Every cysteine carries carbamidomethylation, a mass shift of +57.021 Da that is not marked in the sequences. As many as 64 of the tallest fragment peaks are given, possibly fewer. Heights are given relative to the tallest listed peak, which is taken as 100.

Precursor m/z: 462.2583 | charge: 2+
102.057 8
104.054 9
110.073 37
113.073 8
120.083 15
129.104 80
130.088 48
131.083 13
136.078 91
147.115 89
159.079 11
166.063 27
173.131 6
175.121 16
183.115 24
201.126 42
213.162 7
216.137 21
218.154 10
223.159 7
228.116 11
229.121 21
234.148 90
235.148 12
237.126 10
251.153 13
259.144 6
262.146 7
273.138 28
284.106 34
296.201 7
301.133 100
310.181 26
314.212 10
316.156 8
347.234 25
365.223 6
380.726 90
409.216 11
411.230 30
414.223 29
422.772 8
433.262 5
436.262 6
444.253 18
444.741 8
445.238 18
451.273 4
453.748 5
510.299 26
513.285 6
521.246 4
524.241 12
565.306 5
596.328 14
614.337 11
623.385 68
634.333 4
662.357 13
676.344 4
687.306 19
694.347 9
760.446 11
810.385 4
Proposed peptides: {"YHLVTYK": "99%"}
Chemical formula: C45H66N10O11
Monoisotopic mass: 922.4913 Da
Share of listed intensity explained: 64%
Backbone bonds with an ion: 6 of 6
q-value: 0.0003
Source protein: Tyrosine--tRNA ligase (tyrS, A0A1D2LXI2)
Position in protein: 414-420
Measured neutral mass: 922.502 Da
Residues the ladder does not order: none
Peak labels:
ion	m/z
H immonium	110.073
y1-H2O	129.104
y1-NH3	130.088
Y immonium	136.078
y1	147.115
int(VT-CO)	173.131
int(VT-H2O)	183.115
int(VT)	201.126
int(LV)	213.162
int(HL-CO)	223.159
int(HL)	251.153
a2	273.138
int(LVT-H2O)	296.201
b2	301.133
y2	310.181
int(LVT)	314.212
y6^2+	380.726
y3	411.230
b3	414.223
int(HLVT)	451.273
precursor-NH3^2+	453.748
y4	510.299
b4	513.285
b5-H2O	596.328
b5	614.337
y5	623.385
y6	760.446
Probable co-eluting peptide: EVEEAFAK (2+, m/z 461.74): y2 218.154, b2 229.121, y3 365.223, y4 436.262, y5 565.306, y6 694.347

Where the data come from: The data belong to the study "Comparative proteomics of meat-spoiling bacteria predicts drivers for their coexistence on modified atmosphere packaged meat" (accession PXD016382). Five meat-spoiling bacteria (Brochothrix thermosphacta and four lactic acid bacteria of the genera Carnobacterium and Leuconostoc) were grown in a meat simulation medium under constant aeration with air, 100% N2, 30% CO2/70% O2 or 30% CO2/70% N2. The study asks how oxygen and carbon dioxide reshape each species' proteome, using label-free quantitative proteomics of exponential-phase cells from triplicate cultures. Sample details: material: bacterial cells; medium: meat simulation medium; time: exponential growth phase. Enzyme used for proteolysis: trypsin. How were the spectra acquired? On Q Exactive HF-X, using HCD.